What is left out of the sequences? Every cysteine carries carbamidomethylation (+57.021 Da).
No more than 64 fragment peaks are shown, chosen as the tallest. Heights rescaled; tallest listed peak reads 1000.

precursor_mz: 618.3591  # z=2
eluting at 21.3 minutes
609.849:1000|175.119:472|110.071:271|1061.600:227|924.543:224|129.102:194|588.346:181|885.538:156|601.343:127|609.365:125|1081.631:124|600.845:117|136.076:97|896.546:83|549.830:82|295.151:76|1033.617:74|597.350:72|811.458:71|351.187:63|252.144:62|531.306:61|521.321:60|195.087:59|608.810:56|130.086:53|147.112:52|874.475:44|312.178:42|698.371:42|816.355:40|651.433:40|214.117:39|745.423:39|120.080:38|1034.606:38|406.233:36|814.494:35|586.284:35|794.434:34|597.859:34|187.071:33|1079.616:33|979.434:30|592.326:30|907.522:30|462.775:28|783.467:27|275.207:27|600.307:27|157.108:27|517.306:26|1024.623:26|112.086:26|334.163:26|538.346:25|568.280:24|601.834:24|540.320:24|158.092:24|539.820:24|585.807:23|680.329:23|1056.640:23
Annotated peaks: 110.071 (Imm-H), 112.086 (Imm-R-NH3), 136.076 (Imm-Y), 157.108 (y(1)-H2O), 158.092 (y(1)-NH3), 175.119 (y(1)), 195.087 (b(2)), 295.151 (y(2)-NH3), 312.178 (y(2)), 334.163 (b(3)-NH3), 351.187 (b(3)), 406.233 (b(7) 2+), 462.775 (b(8) 2+), 521.321 (y(8) 2+), 531.306 (b(9) 2+), 538.346 (y(4)), 549.830 (y(9) 2+), 609.849 (prec-NH3 2+), 651.433 (y(5)), 698.371 (b(6)), 783.467 (a(7)), 794.434 (b(7)-NH3), 811.458 (b(7)), 814.494 (y(6)), 885.538 (y(7)), 896.546 (a(8)), 907.522 (b(8)-NH3), 924.543 (b(8)), 1061.600 (b(9)), 1081.631 (y(9)-NH3)
Proposed peptide: HGRAYLLLHR, probability 99%
Modifications: none
Error: -0.9 ppm
Bond coverage: 9 of 9

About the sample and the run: The sample: run type: standard. Peptides were fragmented with HCD. These are synthetic peptides, not a digest.